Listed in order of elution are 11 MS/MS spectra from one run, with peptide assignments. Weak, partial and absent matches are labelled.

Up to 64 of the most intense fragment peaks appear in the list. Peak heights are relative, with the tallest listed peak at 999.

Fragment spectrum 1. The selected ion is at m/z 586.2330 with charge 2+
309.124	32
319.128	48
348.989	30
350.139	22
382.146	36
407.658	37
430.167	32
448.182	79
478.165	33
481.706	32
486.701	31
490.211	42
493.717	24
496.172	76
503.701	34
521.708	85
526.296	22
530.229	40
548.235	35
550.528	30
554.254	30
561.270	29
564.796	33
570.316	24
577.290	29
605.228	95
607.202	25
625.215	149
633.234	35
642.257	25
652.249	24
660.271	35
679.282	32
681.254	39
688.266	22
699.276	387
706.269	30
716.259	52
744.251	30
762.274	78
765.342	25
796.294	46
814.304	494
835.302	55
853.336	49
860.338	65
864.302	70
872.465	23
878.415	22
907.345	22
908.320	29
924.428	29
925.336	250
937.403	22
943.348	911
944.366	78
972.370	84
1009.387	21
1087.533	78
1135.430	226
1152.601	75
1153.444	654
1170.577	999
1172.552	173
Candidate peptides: {"EVEDGGHEHY": "99%"}
Calculated mass: 1170.4578 Da
Backbone bonds with an ion: 7 of 9
Observed mass: 1170.451 Da
Ions assigned: 319.128 is y2, 350.139 is y6(2+), 407.658 is y7(2+), 430.167 is y3-H2O, 448.182 is y3, 486.701 is b9-H2O(2+), 521.708 is y9(2+), 642.257 is y5, 681.254 is y6-H2O, 699.276 is y6, 706.269 is b7-H2O, 796.294 is y7-H2O, 814.304 is y7, 835.302 is b8-H2O, 853.336 is b8, 925.336 is y8-H2O, 943.348 is y8, 944.366 is y8 iso1, 972.370 is b9-H2O

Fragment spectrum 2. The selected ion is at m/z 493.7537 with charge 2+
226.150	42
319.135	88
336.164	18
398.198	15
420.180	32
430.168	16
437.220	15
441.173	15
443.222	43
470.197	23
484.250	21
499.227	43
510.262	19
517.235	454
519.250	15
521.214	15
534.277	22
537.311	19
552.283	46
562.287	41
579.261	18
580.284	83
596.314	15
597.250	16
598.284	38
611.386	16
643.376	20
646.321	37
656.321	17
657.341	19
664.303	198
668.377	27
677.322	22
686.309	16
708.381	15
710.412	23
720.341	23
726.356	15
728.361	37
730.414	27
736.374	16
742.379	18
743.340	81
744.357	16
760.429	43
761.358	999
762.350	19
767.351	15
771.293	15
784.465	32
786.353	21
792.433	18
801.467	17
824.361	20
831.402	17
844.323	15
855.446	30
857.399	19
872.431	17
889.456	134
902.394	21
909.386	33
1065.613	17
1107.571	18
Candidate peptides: {"PKPFPTHY": "99%"}
Calculated mass: 985.5022 Da
Backbone bonds with an ion: 6 of 7
Observed mass: 985.493 Da
Ions assigned: 226.150 is b2, 319.135 is y2, 336.164 is int. PTH, 420.180 is y3, 443.222 is int. PFPT, 499.227 is y4-H2O, 517.235 is y4, 580.284 is int. PFPTH, 646.321 is y5-H2O, 664.303 is y5, 668.377 is b6, 743.340 is y6-H2O, 761.358 is y6, 762.350 is y6 iso1, 872.431 is y7-NH3, 889.456 is y7

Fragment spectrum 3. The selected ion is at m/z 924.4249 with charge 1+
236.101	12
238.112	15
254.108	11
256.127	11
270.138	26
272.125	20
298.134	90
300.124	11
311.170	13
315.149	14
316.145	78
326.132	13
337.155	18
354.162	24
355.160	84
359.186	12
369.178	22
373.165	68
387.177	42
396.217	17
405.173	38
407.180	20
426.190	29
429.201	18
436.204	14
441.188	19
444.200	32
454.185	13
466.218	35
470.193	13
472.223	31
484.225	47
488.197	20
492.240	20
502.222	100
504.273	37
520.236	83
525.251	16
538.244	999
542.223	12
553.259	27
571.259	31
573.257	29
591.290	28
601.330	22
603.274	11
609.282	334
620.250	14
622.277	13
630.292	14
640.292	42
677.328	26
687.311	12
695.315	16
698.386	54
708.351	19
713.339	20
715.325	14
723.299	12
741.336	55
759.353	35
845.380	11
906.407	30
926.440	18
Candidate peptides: {"DTVAPSSTF": "99%"}
Calculated mass: 923.4236 Da
Backbone bonds with an ion: 6 of 8
Observed mass: 923.418 Da
Ions assigned: 238.112 is int. APS-H2O, 254.108 is int. PSS-H2O, 256.127 is int. APS, 272.125 is int. PSS, 316.145 is b3, 354.162 is y3, 359.186 is a4, 369.178 is b4-H2O, 373.165 is int. PSST, 387.177 is b4, 441.188 is y4, 466.218 is b5-H2O, 484.225 is b5, 520.236 is y5-H2O, 538.244 is y5, 553.259 is b6-H2O, 571.259 is b6, 591.290 is y6-H2O, 609.282 is y6, 640.292 is b7-H2O, 708.351 is y7, 741.336 is b8-H2O, 759.353 is b8, 906.407 is p-H2O

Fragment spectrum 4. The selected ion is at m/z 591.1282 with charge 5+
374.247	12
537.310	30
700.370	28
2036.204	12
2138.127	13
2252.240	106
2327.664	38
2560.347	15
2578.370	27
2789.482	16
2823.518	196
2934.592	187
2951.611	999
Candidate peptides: {"FKRYQVKFRRRREGKTDYYARK": "60%"}
Observed mass: 2950.605 Da
Ions assigned: 374.247 is y3, 537.310 is y4, 700.370 is y5, 2252.240 is b17, 2560.347 is b19-H2O, 2578.370 is b19, 2951.611 is p

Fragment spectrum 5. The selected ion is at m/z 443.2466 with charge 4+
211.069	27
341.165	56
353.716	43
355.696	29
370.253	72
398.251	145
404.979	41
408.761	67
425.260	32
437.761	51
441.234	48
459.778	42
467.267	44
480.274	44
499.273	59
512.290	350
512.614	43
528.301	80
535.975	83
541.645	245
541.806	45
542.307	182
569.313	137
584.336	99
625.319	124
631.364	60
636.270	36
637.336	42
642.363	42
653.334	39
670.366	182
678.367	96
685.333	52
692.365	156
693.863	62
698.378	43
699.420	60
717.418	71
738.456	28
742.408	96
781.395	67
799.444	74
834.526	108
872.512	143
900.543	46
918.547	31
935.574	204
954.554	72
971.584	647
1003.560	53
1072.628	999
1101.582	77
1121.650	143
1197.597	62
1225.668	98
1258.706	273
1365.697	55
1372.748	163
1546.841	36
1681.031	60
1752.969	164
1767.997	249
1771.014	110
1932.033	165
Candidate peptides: {"RQINWTVLYRRKH": "90%"}
Calculated mass: 1768.9961 Da
Backbone bonds with an ion: 5 of 12
Observed mass: 1768.957 Da
Ions assigned: 370.253 is a3, 398.251 is b3, 441.234 is b7-NH3(2+), 512.290 is b4, 528.301 is y8-NH3(2+), 678.367 is y10-NH3(2+), 742.408 is y5-NH3, 781.395 is b6-H2O, 872.512 is y6, 954.554 is y7-NH3, 971.584 is y7, 1072.628 is y8, 1258.706 is y9, 1372.748 is y10

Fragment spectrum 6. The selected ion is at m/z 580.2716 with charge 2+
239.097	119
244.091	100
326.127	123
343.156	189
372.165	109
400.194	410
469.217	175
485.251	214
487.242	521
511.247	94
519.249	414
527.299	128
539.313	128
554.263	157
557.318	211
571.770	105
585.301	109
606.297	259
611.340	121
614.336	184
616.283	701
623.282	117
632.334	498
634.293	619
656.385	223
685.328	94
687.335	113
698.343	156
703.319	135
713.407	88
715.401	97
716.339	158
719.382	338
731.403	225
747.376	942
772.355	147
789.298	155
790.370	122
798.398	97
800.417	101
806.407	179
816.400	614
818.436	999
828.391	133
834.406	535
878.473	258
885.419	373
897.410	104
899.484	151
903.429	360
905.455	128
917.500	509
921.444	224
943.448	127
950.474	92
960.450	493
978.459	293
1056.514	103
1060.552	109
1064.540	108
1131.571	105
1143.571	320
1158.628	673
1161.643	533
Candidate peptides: {"YVHSFLSSGY": "99%"}
Calculated mass: 1158.5346 Da
Backbone bonds with an ion: 7 of 9
Observed mass: 1158.529 Da
Ions assigned: 239.097 is y2, 326.127 is y3, 372.165 is int. HSF, 400.194 is b3, 469.217 is b4-H2O, 485.251 is int. HSFL, 571.770 is p-NH3(2+), 606.297 is a5, 616.283 is b5-H2O, 634.293 is b5, 719.382 is a6, 747.376 is b6, 806.407 is a7, 816.400 is b7-H2O, 834.406 is b7, 897.410 is y8, 903.429 is b8-H2O, 921.444 is b8, 950.474 is a9, 960.450 is b9-H2O, 978.459 is b9
Probable co-eluting peptide: NEVSVIKEGW, 2+, precursor 580.80. Ions: 244.091 is b2, 343.156 is b3, 519.249 is y4, 632.334 is y5, 731.403 is y6, 818.436 is y7, 899.484 is b8, 917.500 is y8

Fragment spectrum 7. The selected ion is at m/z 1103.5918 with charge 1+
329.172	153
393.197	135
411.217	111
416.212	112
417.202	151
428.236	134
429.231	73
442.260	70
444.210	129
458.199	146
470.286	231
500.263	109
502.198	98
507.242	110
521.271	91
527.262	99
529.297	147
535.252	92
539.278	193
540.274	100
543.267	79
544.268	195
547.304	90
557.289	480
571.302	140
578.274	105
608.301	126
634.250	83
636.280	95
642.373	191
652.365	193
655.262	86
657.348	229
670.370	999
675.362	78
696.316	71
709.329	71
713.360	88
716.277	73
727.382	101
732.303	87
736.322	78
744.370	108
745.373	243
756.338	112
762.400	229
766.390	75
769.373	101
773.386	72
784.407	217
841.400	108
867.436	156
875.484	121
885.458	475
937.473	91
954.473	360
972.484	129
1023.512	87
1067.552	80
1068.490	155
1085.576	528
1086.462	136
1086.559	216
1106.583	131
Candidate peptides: {"EVISQINTSL": "99%"}
Calculated mass: 1102.5870 Da
Backbone bonds with an ion: 8 of 9
Observed mass: 1102.585 Da
Ions assigned: 416.212 is y4-H2O, 429.231 is b4, 442.260 is int. ISQI, 529.297 is y5-H2O, 539.278 is b5-H2O, 540.274 is b5-H2O iso1, 547.304 is y5, 557.289 is b5, 642.373 is a6, 652.365 is b6-H2O, 657.348 is y6-H2O, 670.370 is b6, 675.362 is y6, 744.370 is y7-H2O, 745.373 is y7-NH3, 762.400 is y7, 766.390 is b7-H2O, 784.407 is b7, 867.436 is b8-H2O, 875.484 is y8, 885.458 is b8, 954.473 is b9-H2O, 972.484 is b9, 1085.576 is p-H2O, 1086.559 is p-NH3

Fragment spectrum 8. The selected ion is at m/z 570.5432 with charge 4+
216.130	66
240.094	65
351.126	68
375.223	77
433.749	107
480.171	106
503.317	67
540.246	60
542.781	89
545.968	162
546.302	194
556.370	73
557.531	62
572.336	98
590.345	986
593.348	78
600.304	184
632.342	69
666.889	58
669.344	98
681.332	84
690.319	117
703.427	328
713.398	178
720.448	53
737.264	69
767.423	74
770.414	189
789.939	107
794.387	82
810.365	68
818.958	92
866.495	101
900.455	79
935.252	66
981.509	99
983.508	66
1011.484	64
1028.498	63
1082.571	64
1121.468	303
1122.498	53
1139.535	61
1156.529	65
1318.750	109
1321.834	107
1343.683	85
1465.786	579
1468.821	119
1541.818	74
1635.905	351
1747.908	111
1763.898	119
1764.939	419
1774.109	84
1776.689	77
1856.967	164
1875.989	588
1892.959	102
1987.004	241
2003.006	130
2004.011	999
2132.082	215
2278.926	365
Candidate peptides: {"EQQEEGINRLTDYISKVKE": "99%"}
Calculated mass: 2278.1441 Da
Backbone bonds with an ion: 13 of 18
Observed mass: 2278.144 Da
Ions assigned: 216.130 is int. SK, 240.094 is b2-H2O, 375.223 is y3, 433.749 is y7(2+), 503.317 is y4, 545.968 is y14(3+), 546.302 is y14(3+) iso1, 572.336 is y5-H2O, 590.345 is y5, 703.427 is y6, 789.939 is y13(2+), 866.495 is y7, 981.509 is y8, 1082.571 is y9, 1465.786 is y12, 1635.905 is y14, 1747.908 is y15-NH3, 1764.939 is y15, 1875.989 is y16-H2O, 1987.004 is b17-NH3, 2004.011 is b17, 2132.082 is b18

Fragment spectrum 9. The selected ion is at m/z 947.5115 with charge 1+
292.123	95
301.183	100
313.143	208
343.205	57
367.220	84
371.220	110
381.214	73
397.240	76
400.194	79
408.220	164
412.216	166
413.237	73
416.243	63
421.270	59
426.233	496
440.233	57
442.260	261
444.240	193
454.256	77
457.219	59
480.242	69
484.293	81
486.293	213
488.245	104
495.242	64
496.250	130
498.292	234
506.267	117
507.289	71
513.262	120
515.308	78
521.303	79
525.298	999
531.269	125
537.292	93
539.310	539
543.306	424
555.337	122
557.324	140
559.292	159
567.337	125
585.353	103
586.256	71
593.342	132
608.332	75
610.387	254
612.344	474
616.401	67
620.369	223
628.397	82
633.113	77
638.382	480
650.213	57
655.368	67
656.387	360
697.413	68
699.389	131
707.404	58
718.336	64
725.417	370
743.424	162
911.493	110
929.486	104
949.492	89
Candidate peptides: {"LVSAATLSW": "95%", "LKAELTSW": "5%"}
Calculated mass: 946.5124 Da
Backbone bonds with an ion: 5 of 8
Observed mass: 946.504 Da
Ions assigned for the first candidate: 292.123 is y2, 371.220 is b4, 442.260 is b5, 488.245 is y4-H2O, 506.267 is y4, 515.308 is a6, 525.298 is b6-H2O, 543.306 is b6, 559.292 is y5-H2O, 628.397 is a7, 638.382 is b7-H2O, 656.387 is b7, 725.417 is b8-H2O, 743.424 is b8, 929.486 is p-H2O

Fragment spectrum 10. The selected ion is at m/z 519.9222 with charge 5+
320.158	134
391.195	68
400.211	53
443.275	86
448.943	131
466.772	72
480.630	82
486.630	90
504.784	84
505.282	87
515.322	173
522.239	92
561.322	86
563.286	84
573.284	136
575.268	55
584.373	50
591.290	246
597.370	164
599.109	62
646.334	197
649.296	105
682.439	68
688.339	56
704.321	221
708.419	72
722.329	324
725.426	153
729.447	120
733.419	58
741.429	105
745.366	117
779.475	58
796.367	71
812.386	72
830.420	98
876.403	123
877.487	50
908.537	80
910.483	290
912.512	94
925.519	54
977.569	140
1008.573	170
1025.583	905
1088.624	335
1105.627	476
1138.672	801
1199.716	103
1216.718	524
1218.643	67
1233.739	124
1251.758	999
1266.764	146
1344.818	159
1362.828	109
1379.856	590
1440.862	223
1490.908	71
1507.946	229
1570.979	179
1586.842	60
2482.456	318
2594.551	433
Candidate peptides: {"YSRAVRNLKKKLLPWQRRGLL": "90%"}
Calculated mass: 2594.5761 Da
Backbone bonds with an ion: 5 of 20
Observed mass: 2594.575 Da
Ions assigned: 448.943 is b11(3+), 486.630 is b12(3+), 504.784 is y8-NH3(2+), 505.282 is y8-NH3(2+) iso1, 561.322 is y9-NH3(2+), 597.370 is y5-NH3, 725.426 is y6-NH3, 729.447 is b12(2+), 830.420 is b7-NH3, 1008.573 is y8-NH3, 1025.583 is y8, 1088.624 is b9, 1138.672 is y9, 1216.718 is b10, 1251.758 is y10, 1344.818 is b11, 1362.828 is y11-NH3, 1379.856 is y11, 1440.862 is b12-NH3, 1490.908 is y12-NH3, 1507.946 is y12, 1570.979 is b13

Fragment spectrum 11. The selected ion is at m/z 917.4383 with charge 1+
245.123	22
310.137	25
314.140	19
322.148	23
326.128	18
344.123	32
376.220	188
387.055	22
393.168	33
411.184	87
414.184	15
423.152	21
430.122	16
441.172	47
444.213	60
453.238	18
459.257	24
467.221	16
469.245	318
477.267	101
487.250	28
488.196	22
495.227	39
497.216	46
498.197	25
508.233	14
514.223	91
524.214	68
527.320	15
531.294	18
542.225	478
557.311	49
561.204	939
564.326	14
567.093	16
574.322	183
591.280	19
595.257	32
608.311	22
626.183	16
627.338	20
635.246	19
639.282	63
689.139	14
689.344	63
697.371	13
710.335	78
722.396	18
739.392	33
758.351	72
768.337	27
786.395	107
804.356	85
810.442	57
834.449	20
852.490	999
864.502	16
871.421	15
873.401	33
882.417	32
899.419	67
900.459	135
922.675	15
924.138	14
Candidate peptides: {"MPDPTPFL": "99%"}
Calculated mass: 916.4364 Da
Backbone bonds with an ion: 6 of 7
Observed mass: 916.431 Da
Ions assigned: 310.137 is int. PDP, 344.123 is b3, 376.220 is y3, 411.184 is int. PDPT, 441.172 is b4, 459.257 is y4-H2O, 477.267 is y4, 508.233 is int. PDPTP, 514.223 is a5, 524.214 is b5-H2O, 542.225 is b5, 574.322 is y5, 639.282 is b6, 689.344 is y6, 768.337 is b7-H2O, 786.395 is y7, 899.419 is p-H2O

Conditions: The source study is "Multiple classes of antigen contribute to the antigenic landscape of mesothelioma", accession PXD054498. Sampled organism(s): Homo sapiens. Recorded for this sample: material: pleural effusion cells; clinical group: epithelioid malignant pleural mesothelioma; extract: HLA class I peptides (W6/32 immunoprecipitation). Data were acquired on peptides that had not been treated with a protease. Mass spectrometer: Bruker Daltonics timsTOF series.